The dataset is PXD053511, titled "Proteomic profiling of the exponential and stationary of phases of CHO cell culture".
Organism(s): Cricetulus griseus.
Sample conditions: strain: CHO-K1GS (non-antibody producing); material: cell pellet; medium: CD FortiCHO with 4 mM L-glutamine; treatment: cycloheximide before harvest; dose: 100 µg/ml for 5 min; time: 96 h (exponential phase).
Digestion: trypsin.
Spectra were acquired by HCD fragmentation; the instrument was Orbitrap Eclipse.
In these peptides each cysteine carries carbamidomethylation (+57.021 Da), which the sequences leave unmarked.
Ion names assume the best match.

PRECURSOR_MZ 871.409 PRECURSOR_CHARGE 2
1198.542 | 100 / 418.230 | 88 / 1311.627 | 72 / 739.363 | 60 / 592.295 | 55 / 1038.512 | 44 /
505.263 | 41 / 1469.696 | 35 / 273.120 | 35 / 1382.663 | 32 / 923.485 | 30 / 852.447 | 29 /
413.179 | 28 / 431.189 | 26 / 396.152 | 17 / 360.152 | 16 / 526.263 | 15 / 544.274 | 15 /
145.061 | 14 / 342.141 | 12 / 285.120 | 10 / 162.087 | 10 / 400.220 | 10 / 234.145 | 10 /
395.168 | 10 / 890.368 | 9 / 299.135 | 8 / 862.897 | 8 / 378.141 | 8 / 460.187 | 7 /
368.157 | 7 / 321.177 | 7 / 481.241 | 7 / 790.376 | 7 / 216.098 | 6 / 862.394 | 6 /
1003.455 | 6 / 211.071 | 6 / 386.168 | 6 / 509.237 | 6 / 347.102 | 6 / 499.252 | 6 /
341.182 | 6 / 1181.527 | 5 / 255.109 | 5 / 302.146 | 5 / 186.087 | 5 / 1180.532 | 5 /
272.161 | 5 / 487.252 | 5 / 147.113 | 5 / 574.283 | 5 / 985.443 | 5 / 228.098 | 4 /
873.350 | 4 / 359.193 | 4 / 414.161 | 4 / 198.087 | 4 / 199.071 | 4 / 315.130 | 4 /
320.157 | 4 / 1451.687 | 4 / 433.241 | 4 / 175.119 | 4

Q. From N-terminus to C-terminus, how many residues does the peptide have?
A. 17 residues long.

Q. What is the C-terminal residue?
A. That is lysine (K).

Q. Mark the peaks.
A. 147.113 = y1 +K; 234.145 = y2 +S; 321.177 = y3 +S; 418.230 = y4 +P; 505.263 = y5 +S; 592.295 = y6 +S; 739.363 = y7 +F; 852.447 = y8 +L; 923.485 = y9 +A; 1038.512 = y10 +D; 1198.542 = y11 +C; 1311.627 = y12 +L; 1382.663 = y13 +A; 1469.696 = y14 +S; 145.061 = b2 +SG; 273.120 = b3 +Q; 360.152 = b4 +S; 431.189 = b5 +A; 544.274 = b6 +L; 890.368 = b9 +CDA; 1003.455 = b10 +L; 400.220 = y4-H2O; 487.252 = y5-H2O; 574.283 = y6-H2O; 1180.532 = y11-H2O; 1181.527 = y11-NH3; 1451.687 = y14-H2O; 790.376 = y15-H2O^2; 255.109 = b3-H2O; 342.141 = b4-H2O; 413.179 = b5-H2O; 414.161 = b5-NH3; 526.263 = b6-H2O; 873.350 = b9-NH3; 985.443 = b10-H2O; 862.394 = parent-H2O^2; 862.897 = parent-NH3^2; 186.087 = internal GQ; 198.087 = internal QS-H2O; 216.098 = internal QS; 272.161 = internal SAL; 347.102 = internal CDA; 460.187 = internal ALCD

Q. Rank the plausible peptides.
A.
1. SGQSALCDALFSSPSSK (very strong)